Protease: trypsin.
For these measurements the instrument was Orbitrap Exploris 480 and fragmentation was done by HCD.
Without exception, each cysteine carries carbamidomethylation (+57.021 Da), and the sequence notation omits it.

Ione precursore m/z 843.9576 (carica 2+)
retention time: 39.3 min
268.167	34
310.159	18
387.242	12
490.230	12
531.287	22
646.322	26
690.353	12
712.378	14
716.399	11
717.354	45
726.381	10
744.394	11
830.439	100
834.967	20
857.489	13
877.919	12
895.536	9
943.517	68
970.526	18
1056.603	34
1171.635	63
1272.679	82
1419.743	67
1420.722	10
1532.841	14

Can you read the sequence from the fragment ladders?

Precursor neutral mass is 1685.901 Da (m/z 843.9576, charge state 2+).

Reading the y ions from the C-terminus, with water plus a proton (19.018) as the start:
y ion 531.287: +512.269 = a stretch that the mass alone does not identify
y ion 646.322: +115.035 = D
y ion 717.354: +71.032 = A
y ion 830.439: +113.085 = L/I
y ion 943.517: +113.078 = L/I
y ion 1056.603: +113.086 = L/I
y ion 1171.635: +115.032 = D
y ion 1272.679: +101.044 = T
y ion 1419.743: +147.064 = F
y ion 1532.841: +113.098 = L/I
What is left from the last y ion to MH+: 154.07 = a gap that may be G + P (this step gives no order)

With a proton (1.007) as the starting point, the b ladder from the N-terminus reads:
b ion 268.167: +267.160 = a stretch that the mass alone does not identify
b ion 744.394: +476.227 = a stretch that the mass alone does not identify
b ion 857.489: +113.095 = L/I

What the steps support is [gap 154.07]LFTDLLLAD[gap 512.269]; they leave the rest open. L = Leu or Ile.

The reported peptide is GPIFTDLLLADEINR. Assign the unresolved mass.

154.07: GP, 154.074 by calculation
512.269: EINR, 512.271 by calculation
The peptide's calculated mass is 1685.899 Da.

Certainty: 99%
Fragment matches:
y7 830.439
y11 1272.679
y8 943.517
y12 1419.743
y10 1171.635
y6 717.354
b3 268.167
y9 1056.603
y5 646.322
y4 531.287
precursor-H2O²⁺ 834.967
y13 1532.841
b8 857.489
b7 744.394
a7 716.399
b7-H2O 726.381